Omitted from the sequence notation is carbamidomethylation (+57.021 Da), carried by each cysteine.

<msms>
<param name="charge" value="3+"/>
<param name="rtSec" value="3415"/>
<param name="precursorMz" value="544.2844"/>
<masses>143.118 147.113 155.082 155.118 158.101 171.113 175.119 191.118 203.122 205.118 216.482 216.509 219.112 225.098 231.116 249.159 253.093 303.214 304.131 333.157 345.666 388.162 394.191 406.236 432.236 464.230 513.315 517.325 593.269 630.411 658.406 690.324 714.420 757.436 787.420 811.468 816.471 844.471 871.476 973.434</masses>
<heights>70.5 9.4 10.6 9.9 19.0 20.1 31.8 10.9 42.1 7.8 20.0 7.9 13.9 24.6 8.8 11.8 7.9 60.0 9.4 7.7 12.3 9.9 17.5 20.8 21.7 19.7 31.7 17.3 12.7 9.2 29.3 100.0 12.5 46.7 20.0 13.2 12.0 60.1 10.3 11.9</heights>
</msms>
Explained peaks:
175.119  y(1)
345.666  y(6)(2+)
394.191  y(7)(2+)
432.236  b(3)
464.230  y(4)
593.269  y(5)
630.411  a(5)
658.406  b(5)
690.324  y(6)
816.471  a(7)
844.471  b(7)
973.434  y(9)
Peptide: RFQLLEGPPETMGR
Confidence in the match: confident
Modifications: none
Chemical formula: C71H115N21O21S
Precursor mass error: +1.0 ppm
Backbone bonds with an ion: 7 of 13
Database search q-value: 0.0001
Protein: Rab GDP dissociation inhibitor alpha (GDI1, P21856)
Protein positions: 55-68
Order not shown by the fragments: R1-Q3, E6-G7, T11-G13

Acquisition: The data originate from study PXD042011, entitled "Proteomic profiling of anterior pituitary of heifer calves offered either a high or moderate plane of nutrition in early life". Derived from Bos taurus. Recorded for this sample: material: anterior pituitary; treatment: high plane of nutrition; time: 21 weeks of age. Protease used: trypsin. Which instrument and fragmentation? Q Exactive HF and HCD.